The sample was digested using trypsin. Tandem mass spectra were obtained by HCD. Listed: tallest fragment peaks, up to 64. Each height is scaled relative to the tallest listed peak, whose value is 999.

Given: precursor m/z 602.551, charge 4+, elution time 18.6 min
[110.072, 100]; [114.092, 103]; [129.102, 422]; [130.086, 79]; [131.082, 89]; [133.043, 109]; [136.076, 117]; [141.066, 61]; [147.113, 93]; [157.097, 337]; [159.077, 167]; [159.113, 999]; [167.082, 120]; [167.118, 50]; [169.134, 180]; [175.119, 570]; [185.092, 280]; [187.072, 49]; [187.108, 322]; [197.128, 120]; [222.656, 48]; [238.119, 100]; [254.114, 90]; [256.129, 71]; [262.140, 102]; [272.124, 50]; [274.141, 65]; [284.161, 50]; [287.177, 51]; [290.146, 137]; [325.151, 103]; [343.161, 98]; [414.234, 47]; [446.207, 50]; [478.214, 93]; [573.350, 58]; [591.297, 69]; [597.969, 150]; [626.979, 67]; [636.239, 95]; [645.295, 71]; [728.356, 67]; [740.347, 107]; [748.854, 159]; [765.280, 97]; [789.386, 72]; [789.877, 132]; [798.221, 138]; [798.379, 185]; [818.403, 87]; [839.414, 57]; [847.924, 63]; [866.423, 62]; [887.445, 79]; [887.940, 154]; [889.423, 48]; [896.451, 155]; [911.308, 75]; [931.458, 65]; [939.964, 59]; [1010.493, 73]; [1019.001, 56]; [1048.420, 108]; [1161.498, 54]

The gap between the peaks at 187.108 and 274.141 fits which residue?
It works out to 87.033, which fits serine (S) (residue mass 87.032).

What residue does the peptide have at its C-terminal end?
R, that is, arginine.

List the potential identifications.
SVSPSASPVVC(cam)YQSNRDELRR (secure, 99%)

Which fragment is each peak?
int. SA-CO at 131.082, imm. C(cam) at 133.043, imm. Y at 136.076, int. SA-H2O at 141.066, int. SP-CO at 157.097, int. SA at 159.077, a2 at 159.113, int. SP-H2O at 167.082, int. PV-CO at 169.134, y1 at 175.119, int. SP at 185.092, b2 at 187.108, int. PV at 197.128, y3^2+ at 222.656, int. SPS-H2O at 254.114, b3-H2O at 256.129, int. SPS at 272.124, b3 at 274.141, int. VSP at 284.161, y4^2+ at 287.177, int. SPSA at 343.161, y4 at 573.350, y14^3+ at 597.969, y15^3+ at 626.979, y11-NH3^2+ at 740.347, y11^2+ at 748.854, y12-H2O^2+ at 789.386, y12-NH3^2+ at 789.877, y13-NH3^2+ at 839.414, y13^2+ at 847.924, y14-H2O^2+ at 887.445, y14-NH3^2+ at 887.940, y14^2+ at 896.451, y15-NH3^2+ at 931.458, y15^2+ at 939.964, y17-NH3^2+ at 1010.493, y17^2+ at 1019.001

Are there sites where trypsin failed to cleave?
Cleavage was missed after R16 and R20, for a total of 2.